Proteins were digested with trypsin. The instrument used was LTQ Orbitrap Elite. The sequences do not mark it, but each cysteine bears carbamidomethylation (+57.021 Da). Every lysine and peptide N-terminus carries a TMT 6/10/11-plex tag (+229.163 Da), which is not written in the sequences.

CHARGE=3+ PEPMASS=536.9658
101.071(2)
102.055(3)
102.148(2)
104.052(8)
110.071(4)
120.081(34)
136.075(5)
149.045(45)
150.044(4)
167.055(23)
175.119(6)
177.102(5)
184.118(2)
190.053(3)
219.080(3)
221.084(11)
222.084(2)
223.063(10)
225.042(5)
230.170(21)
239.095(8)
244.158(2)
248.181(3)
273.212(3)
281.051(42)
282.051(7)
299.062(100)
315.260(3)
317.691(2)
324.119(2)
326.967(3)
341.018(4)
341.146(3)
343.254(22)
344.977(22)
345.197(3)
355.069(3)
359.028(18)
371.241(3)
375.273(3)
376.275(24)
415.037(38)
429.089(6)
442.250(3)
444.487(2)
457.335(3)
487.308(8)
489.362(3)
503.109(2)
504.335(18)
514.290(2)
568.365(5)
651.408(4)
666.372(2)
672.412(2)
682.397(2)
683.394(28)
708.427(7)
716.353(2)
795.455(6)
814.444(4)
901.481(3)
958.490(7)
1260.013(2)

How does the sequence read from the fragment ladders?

Precursor at m/z 536.9658 and 3+, hence neutral mass 1607.876 Da.

Take water plus a proton (19.018) as the start and read the y series from the C-terminus:
y1 376.275: +357.257 = K(+229.16)
y2 504.335: +128.060 = Q
y3 651.408: +147.073 = F
y4 708.427: +57.019 = G
y5 795.455: +87.028 = S
Final y -> MH+: 813.43 = a stretch of undetermined residues

b series, N-terminal residue first, counted from a proton (1.007):
b1 343.254: +342.247 = L/I with the terminal +229.16
b3 568.365: +225.111 = tentatively P + Q, order unknown
b4 683.394: +115.029 = D
b5 814.444: +131.050 = M
b6 901.481: +87.037 = S
b7 958.490: +57.009 = G
From the final b ion to the full peptide (MH+, water subtracted): 632.38 = a stretch of undetermined residues

Combined: L<225.111>DMSGFQK. These steps give only the mass of each gap. Each L may be isoleucine.

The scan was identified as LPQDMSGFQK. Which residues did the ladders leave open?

225.111: PQ, 225.111 by calculation
Its calculated mass is 1607.875 Da, and the precursor gives 1607.876.

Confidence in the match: secure
Peak assignments:
ion	m/z
y1	376.275
y2	504.335
y3	651.408
y4	708.427
y5	795.455
b1	343.254
b3	568.365
b4	683.394
b5	814.444
b6	901.481
b7	958.490
y2-NH3	487.308
y2-NH3++	244.158
y3-NH3++	317.691
b4-NH3	666.372
a1	315.260
int(PQD)	341.146
Q immonium	101.071
M immonium	104.052
F immonium	120.081
whole tag	230.170